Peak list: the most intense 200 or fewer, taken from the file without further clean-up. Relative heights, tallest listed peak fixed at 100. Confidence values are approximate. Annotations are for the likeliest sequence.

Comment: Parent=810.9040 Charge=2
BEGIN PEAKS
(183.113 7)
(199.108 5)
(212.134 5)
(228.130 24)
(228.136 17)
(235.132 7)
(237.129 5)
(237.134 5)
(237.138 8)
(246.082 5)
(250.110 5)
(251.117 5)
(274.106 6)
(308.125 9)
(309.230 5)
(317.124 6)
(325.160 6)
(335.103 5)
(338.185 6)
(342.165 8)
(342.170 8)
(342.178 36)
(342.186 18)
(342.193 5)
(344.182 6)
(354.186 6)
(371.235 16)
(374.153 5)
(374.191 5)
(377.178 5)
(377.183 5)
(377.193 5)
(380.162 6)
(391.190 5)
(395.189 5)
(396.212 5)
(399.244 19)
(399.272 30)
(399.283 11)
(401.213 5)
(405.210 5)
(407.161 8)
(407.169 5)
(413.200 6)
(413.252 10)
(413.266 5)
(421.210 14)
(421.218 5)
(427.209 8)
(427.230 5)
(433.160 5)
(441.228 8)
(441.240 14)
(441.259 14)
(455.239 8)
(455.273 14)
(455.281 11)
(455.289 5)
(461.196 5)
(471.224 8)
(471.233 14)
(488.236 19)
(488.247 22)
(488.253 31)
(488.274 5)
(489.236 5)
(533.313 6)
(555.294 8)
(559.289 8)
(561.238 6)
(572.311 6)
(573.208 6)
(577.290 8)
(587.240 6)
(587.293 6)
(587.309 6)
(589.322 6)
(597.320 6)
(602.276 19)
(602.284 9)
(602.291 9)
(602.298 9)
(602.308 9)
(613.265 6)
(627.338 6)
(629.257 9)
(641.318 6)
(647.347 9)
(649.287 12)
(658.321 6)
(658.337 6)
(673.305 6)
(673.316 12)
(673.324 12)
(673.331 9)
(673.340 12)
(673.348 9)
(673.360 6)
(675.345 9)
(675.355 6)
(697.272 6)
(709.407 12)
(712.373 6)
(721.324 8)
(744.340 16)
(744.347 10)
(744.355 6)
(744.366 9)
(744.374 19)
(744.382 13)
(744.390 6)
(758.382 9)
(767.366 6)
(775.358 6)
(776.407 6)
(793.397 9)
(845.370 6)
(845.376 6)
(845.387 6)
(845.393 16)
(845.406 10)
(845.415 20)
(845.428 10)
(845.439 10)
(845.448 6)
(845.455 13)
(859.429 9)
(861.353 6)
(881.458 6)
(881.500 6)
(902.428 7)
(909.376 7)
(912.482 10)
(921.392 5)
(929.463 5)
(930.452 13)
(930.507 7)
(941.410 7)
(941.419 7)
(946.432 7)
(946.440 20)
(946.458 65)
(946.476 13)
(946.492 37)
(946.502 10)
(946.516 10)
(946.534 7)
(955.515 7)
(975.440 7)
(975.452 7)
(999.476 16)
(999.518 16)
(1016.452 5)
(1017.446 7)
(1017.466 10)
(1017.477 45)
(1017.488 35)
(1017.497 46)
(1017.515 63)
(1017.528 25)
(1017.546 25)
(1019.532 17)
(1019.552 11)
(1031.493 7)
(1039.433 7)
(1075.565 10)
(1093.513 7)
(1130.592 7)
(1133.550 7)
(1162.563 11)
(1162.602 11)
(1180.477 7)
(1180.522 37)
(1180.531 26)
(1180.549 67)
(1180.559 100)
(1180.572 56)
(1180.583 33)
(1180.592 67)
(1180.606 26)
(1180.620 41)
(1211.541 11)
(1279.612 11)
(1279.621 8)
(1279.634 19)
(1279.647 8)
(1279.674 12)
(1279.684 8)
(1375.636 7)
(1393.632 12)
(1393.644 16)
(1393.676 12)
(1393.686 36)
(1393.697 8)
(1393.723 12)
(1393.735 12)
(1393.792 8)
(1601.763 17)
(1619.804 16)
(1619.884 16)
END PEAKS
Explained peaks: 391.190 y3 | 488.247 y4 | 602.291 y5 | 673.324 y6 | 744.366 y7 | 845.415 y8 | 946.458 y9 | 1017.497 y10 | 1180.559 y11 | 1279.634 y12 | 1393.676 y13 | 228.136 b2 | 342.178 b3 | 441.240 b4 | 675.345 b6 | 776.407 b7 | 1019.532 b10 | 1133.550 b11 | 758.382 b14²⁺ | 471.224 y4-NH3 | 999.476 y10-H2O | 1162.563 y11-H2O | 587.293 b5-NH3 | 658.321 b6-NH3 | 859.429 b8-H2O | 413.252 a4 | 647.347 a6 | 377.183 int. NVY
Possible peptides:
1. NINVYATTAANPRES (99%)
Molecular formula: C68H109N21O25 | Calculated monoisotopic mass: 1619.7903 Da | Mass error: +1.9 ppm | Cleavages seen: 12 of 14 | Protein match: Legumain (LGMN, Q99538) | Location: 201-215 | Organism: Homo sapiens | Residues the ladder does not order: N1-I2, R13-E14

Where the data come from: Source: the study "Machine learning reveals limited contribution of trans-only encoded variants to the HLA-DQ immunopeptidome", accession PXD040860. The sample was taken from Homo sapiens. Experimental condition: run type: fraction series; strain: IHW09052; material: HLA-homozygous B lymphoblastoid cells; medium: RPMI with 15% fetal bovine serum and sodium pyruvate; extract: HLA-DQ-bound peptides (SPVL3 antibody affinity eluate); fraction: RP-HPLC fraction 18. Measurement was carried out with no protease digestion. The instrument in this experiment was TripleTOF 5600.